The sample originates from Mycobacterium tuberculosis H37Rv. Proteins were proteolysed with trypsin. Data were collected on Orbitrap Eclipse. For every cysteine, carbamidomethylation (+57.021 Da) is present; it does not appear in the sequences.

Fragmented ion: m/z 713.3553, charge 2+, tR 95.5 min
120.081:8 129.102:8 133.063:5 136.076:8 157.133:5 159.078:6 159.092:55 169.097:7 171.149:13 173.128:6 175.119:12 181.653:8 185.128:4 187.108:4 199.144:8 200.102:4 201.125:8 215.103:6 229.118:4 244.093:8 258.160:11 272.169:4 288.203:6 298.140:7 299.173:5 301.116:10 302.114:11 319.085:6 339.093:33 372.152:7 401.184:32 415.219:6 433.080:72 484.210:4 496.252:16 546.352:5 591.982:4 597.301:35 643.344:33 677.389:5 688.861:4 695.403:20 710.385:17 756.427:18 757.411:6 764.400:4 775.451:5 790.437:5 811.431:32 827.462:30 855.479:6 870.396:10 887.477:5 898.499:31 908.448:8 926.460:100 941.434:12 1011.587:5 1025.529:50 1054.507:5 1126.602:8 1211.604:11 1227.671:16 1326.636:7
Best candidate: VDWVDTITGTYR 99%
Modified residues: none
Molecular formula: C64H96N16O21
Explained intensity: 45%
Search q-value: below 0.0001
Protein: Glutathione hydrolase proenzyme (ggtA, I6X9S5)
Taxon: Mycobacterium tuberculosis
Measured neutral mass: 1424.696 Da
Ions assigned:
y1+ 175.119
y4+ 496.252
y5+ 597.301
y6+ 710.385
y7+ 811.431
y8+ 926.460
y9+ 1025.529
y10+ 1211.604
y11+ 1326.636
b2+ 215.103
b3+ 401.184
y8-H2O+ 908.448
a2+ 187.108
int. TG 159.078
int. DW 302.114
immonium Y 136.076
immonium W 159.092
Likely co-fragmented peptide: VVTDLAAIPEELR (2+, m/z 713.40): b2+ 199.144, y2+ 288.203, b4+ 415.219, y5+ 643.344, y6+ 756.427, y7+ 827.462, y8+ 898.499, y9+ 1011.587